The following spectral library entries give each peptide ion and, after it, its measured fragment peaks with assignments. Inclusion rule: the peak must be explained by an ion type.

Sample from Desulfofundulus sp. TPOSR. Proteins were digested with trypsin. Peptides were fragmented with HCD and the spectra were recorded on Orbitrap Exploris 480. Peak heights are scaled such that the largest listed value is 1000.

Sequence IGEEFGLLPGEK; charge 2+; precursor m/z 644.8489
102.056 [104] immonium E
120.082 [45] immonium F
159.077 [76] internal-GE-CO
171.114 [204] b2
187.073 [101] internal-GE
259.093 [57] internal-EE
284.125 [68] internal-PGE
300.157 [151] b3
316.115 [135] internal-GEE
333.180 [46] y3
412.224 [58] y4-H2O
429.201 [101] b4
430.232 [1000] y4
463.186 [47] internal-GEEF
543.315 [224] y5
633.294 [48] b6
656.401 [56] y6
713.424 [370] y7
746.376 [72] b7
860.491 [399] y8
971.526 [42] y9-H2O
989.538 [196] y9
1118.585 [54] y10
1175.599 [342] y11
Estimated probability: 0.99

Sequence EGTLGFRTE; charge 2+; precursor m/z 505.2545
102.056 [57] a1
120.081 [196] immonium F
169.062 [59] b2-H2O
187.073 [48] b2
187.145 [69] internal-TL-CO
215.141 [51] internal-TL
270.110 [86] b3-H2O
272.162 [32] internal-GTL
288.121 [67] b3
405.212 [78] y3
552.280 [166] y4
609.302 [1000] y5
722.386 [222] y6
823.429 [43] y7
880.458 [43] y8
Estimated probability: 0.99

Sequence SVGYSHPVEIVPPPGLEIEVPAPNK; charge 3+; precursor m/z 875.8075
129.103 [38] y1-H2O
159.113 [41] a2
195.114 [42] internal-PP
341.183 [34] y3-NH3
349.189 [31] internal-PPPG
358.210 [226] y3
462.274 [44] internal-PPPGL
526.302 [215] y5
591.315 [66] internal-PPPGLE
603.293 [39] a6
613.275 [49] b6-H2O
625.374 [57] y6
631.286 [120] b6
632.361 [108] y12²⁺
680.880 [473] y13²⁺
729.407 [1000] y14²⁺
754.407 [50] y7
827.405 [42] b8
867.496 [53] y8
956.453 [193] b9
996.552 [51] y9
1041.538 [32] a10
1069.536 [340] b10
1140.604 [54] a11
1150.594 [39] b11-H2O
1166.650 [42] y11
1168.606 [752] b11
1263.701 [220] y12
1360.761 [118] y13
1457.813 [108] y14
Estimated probability: 0.99